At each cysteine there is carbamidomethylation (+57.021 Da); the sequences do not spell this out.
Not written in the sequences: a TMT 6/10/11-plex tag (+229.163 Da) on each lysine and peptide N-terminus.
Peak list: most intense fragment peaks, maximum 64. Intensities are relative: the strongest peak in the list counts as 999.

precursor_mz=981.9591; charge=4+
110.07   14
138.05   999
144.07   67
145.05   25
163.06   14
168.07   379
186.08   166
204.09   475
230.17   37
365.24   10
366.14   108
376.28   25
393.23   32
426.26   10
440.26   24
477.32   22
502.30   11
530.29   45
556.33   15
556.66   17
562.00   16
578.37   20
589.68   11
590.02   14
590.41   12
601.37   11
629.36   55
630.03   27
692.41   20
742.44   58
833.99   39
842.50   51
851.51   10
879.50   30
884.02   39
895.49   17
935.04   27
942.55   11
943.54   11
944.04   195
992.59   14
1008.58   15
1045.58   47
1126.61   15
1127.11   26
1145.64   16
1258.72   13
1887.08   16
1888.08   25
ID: YHVLHINTTK, glycosylated (about 2239 Da of glycan, composition uncertain), taking the precursor as the M+2 isotope peak
P(correct): 90%
Other candidates: n/a
Neutral mass: 3923.807 Da
Annotated peaks:
  138.05 ox HexNAc fragment
  204.09 ox HexNAc
  168.07 ox HexNAc-2H2O
  944.04 Y1²⁺
  186.08 ox HexNAc-H2O
  366.14 ox HexHexNAc
  144.07 ox HexNAc fragment
  742.44 b4
  629.36 b3
  842.50 Y0²⁺
  1045.58 Y2²⁺
  530.29 b2
  230.17 whole tag
  393.23 b1
  879.50 b5
  1127.11 Y3²⁺+i
  1888.08 Y1+i
  376.28 y1
  440.26 b5²⁺
  477.32 y2
  578.37 y3
  692.41 y4
  562.00 Y0³⁺
  1887.08 Y1
  1126.61 Y3²⁺
  110.07 immonium H
  992.59 b6
  942.55 y6
  601.37 a3
  502.30 a2
  851.51 a5
  365.24 a1

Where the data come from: The sample originates from Homo sapiens. The sample: run type: fraction series; material: cells; fraction: 6. Digest: trypsin. Mass spectrometer Q Exactive HF, fragmentation HCD.